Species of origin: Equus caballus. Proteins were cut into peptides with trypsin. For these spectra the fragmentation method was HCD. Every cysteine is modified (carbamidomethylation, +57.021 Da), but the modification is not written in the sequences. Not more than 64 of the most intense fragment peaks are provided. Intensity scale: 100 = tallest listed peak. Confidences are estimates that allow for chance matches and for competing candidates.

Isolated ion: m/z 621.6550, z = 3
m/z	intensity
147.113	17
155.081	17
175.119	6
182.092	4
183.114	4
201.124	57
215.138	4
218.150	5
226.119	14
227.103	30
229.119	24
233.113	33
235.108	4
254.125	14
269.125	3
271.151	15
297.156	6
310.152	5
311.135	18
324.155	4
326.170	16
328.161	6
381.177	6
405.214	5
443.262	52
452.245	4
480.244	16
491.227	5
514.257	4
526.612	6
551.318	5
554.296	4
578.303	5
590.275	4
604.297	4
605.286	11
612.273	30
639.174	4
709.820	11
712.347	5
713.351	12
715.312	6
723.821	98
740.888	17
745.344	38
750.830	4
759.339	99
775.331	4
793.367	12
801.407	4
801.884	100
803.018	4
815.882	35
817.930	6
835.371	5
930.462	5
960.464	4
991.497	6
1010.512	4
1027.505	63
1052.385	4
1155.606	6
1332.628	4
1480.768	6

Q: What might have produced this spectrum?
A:
#1 VEGPPEVKPEETQPQAK, probability 99%

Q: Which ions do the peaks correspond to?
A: [(147.113, "y1 +K"), (218.150, "y2 +A"), (443.262, "y4 +PQ"), (801.407, "y7 +ETQ"), (930.462, "y8 +E"), (1027.505, "y9 +P"), (514.257, "y9++"), (1155.606, "y10 +K"), (578.303, "y10++"), (1480.768, "y13 +PEV"), (740.888, "y13++"), (526.612, "y14+++ +P"), (817.930, "y15++ +G"), (229.119, "b2 +VE"), (480.244, "b5 +GPP"), (554.296, "y5-NH3"), (201.124, "a2"), (297.156, "internal-PQA"), (324.155, "internal-PPE"), (326.170, "internal-PEV"), (381.177, "internal-EGPP"), (551.318, "internal-PPEVK")]